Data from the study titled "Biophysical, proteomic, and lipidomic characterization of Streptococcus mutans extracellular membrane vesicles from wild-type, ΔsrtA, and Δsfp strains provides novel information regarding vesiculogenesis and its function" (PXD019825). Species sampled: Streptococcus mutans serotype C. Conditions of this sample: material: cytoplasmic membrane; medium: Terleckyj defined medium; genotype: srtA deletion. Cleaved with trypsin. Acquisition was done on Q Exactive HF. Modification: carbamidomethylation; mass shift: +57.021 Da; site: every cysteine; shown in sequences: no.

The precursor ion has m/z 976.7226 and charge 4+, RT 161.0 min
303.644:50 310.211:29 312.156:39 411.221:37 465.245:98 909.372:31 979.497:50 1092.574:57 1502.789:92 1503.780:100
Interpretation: TGTTETNFDSNLASDQWVIGYTPDVVISQWLGFNK (60%); or something else (40%)
Observed mass: 3902.861 Da
Annotation: 465.25 = y4 | 979.50 = y8 | 1092.57 = y9 +I | 1502.79 = y13 | 312.16 = PDV internal | 411.22 = PDVV internal | 1503.78 = y13 13C